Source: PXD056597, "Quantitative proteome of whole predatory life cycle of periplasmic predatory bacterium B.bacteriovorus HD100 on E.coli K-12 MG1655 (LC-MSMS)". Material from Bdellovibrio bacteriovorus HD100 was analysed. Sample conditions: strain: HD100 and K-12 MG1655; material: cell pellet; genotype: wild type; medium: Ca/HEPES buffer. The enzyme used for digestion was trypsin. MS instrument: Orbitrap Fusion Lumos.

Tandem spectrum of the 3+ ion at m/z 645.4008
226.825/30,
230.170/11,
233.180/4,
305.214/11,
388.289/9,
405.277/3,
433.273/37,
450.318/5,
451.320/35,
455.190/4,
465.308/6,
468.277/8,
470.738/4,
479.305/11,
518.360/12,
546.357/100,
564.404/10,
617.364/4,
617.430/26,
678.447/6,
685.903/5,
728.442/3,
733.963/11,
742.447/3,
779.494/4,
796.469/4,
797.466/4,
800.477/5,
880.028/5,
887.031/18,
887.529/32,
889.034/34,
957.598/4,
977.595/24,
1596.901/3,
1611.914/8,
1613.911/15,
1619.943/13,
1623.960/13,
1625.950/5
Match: (+304.21)-YGK(+304.21)PTTNLK(+304.21) - 0.99
Modified residues: a TMTpro tag on the N-terminus, a TMTpro tag on K3 and a TMTpro tag on K9 | Formula: C70[13C]21H151N15[15N]6O23 | Monoisotopic mass: 1933.1818 Da | Mass error: -0.7 ppm | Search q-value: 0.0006 | From protein: Pseudouridylate synthase, 23S RNA-specific (rluA, Q6MJF7) | Species: Bdellovibrio bacteriovorus
Peak assignments: 305.214 = cleaved tag; 451.320 = y1; 468.277 = b1; 479.305 = b3++; 564.404 = y2; 678.447 = y3; 685.903 = b7++; 733.963 = y8++; 742.447 = b8++; 779.494 = y4; 957.598 = b3; 977.595 = y6